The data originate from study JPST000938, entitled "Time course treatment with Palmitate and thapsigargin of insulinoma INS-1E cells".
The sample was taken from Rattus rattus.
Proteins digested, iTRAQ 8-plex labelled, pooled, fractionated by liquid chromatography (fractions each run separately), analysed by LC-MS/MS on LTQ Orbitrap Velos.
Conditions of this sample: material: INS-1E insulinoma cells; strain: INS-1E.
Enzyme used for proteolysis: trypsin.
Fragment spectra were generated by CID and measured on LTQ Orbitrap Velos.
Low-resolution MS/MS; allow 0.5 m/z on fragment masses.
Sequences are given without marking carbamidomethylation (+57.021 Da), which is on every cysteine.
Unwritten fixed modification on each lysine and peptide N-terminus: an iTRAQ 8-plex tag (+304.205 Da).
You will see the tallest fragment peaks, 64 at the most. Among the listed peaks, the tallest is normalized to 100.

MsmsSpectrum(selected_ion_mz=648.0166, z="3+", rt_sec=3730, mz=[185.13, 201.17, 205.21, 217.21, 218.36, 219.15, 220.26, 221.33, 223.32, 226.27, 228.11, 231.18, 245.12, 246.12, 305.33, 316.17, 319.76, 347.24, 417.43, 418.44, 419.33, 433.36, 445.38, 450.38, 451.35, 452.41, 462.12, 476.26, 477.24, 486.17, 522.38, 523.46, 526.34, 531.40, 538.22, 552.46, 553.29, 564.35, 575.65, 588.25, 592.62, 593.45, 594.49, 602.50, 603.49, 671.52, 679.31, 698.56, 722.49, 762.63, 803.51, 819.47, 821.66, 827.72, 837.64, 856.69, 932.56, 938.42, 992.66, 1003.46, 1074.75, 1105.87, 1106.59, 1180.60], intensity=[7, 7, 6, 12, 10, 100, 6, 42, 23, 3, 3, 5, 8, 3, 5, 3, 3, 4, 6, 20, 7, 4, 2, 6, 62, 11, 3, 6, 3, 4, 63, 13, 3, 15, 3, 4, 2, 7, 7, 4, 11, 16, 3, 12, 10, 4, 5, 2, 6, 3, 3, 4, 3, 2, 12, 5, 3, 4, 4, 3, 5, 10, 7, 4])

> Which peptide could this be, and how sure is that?
- ILACDDLDEAAK, 99%

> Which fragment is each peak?
522.38 = y_2; 451.35 = y_1; 418.44 = b_1; 593.45 = y_3; 531.40 = b_2; 523.46 = y_2 isotope; 602.50 = b_3; 837.64 = y_5; 452.41 = y_1 isotope; 722.49 = y_4; 1180.60 = y_8; 819.47 = y_5-H2O; 992.66 = b_6; 433.36 = y_1-H2O; 932.56 = y_6-H2O; 594.49 = y_3 isotope; 226.27 = y_1++; 762.63 = b_4

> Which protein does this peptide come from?
Succinate--CoA ligase [ADP-forming] subunit beta, mitochondrial (Sucla2, A0A8I6A1U8, Rattus norvegicus), residues 415 to 426.